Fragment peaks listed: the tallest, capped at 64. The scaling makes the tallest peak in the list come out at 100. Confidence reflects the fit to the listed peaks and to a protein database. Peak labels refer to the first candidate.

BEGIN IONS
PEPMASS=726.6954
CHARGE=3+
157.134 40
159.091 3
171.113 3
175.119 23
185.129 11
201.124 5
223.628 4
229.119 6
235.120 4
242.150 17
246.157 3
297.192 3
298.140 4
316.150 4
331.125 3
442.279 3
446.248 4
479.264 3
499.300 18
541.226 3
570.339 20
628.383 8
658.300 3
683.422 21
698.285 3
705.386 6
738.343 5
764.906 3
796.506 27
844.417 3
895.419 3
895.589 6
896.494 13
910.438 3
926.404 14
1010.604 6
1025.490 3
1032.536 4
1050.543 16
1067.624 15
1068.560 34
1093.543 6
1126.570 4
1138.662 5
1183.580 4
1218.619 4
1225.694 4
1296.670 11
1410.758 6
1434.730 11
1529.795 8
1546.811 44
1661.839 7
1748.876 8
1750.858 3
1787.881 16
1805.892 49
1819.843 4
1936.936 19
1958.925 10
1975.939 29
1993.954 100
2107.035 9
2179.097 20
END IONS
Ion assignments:
y1: 175.12
y3: 446.25
y3++: 223.63
y9: 1068.56
y10: 1183.58
y11: 1296.67
y12++: 705.39
y13: 1546.81
y14: 1661.84
y15: 1748.88
y16: 1805.89
y17: 1936.94
y18: 1993.95
y19: 2107.04
b2: 185.13
b3: 242.15
y9-H2O: 1050.54
y13-NH3: 1529.80
y13-H2O++: 764.91
y16-H2O: 1787.88
y18-H2O: 1975.94
a2: 157.13
int(IG): 171.11
int(LS): 201.12
int(LD): 229.12
int(DHLL): 479.26
Candidate peptides:
- AIGMGSDHLLDHLLSGDRDR (confidence 99%)
Modifications: none | Elemental formula: C90H148N30O31S | Calculated mass: 2177.0647 Da | Precursor error: -0.2 ppm | Backbone bonds with an ion: 13 of 19 | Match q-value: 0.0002 | Protein match: Phosphoglycolate phosphatase (gph1, A0ABY3YVZ8) | Position in protein: 45-64 | Protein's organism: Streptomyces rimosus

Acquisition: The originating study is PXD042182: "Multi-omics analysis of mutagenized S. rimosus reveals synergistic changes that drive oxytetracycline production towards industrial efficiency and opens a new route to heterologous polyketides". Origin (species): Streptomyces rimosus subsp. rimosus. The peptides result from digestion with trypsin. The measurements were made on Q Exactive HF. Note that fragments of known charge are reported as if singly charged.